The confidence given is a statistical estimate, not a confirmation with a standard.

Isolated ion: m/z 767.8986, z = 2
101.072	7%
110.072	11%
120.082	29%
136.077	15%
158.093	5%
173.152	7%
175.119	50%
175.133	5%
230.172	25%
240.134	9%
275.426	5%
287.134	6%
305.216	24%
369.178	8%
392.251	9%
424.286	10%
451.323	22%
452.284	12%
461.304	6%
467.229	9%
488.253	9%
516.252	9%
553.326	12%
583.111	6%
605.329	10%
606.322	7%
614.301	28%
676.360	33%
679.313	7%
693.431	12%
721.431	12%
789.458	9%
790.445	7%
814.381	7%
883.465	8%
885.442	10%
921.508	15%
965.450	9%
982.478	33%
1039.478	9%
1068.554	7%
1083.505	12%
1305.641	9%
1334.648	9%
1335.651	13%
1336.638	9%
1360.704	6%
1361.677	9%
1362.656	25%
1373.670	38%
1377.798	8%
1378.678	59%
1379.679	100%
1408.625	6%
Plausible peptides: {"(tmtpro)-FTPAAEFYER": "99%"}
Modified residues: a TMTpro tag on the N-terminus
Elemental formula: C66[13C]7H104N14[15N]2O20
Theoretical neutral mass: 1533.7788 Da
Matched intensity: 41%
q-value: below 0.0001
Precursor neutral mass: 1533.783 Da
Fragment assignments:
175.12 → y1
467.23 → y3
614.30 → y4
814.38 → y6
982.48 → y8
1083.51 → y9
452.28 → b1
553.33 → b2
721.43 → b4
921.51 → b6
1068.55 → b7
1360.70 → b9
158.09 → y1-NH3
287.13 → y2-NH3
965.45 → y8-NH3
424.29 → a1
693.43 → a4
240.13 → internal-PAA
369.18 → internal-PAAE
516.25 → internal-PAAEF
679.31 → internal-PAAEFY
120.08 → imm F
136.08 → imm Y
305.22 → tag ion

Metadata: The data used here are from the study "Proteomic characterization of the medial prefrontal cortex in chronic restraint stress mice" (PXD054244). This sample is of Mus musculus origin. Medial prefrontal cortex lysed in SDS buffer with protease inhibitors, reduced with DTT, alkylated with iodoacetamide, acetone precipitated, digested, TMT labelled; LC-MS/MS on Orbitrap Fusion Lumos. Sample details: material: medial prefrontal cortex. The peptides come from proteins digested with trypsin. Mass spectrometer: Orbitrap Fusion Lumos.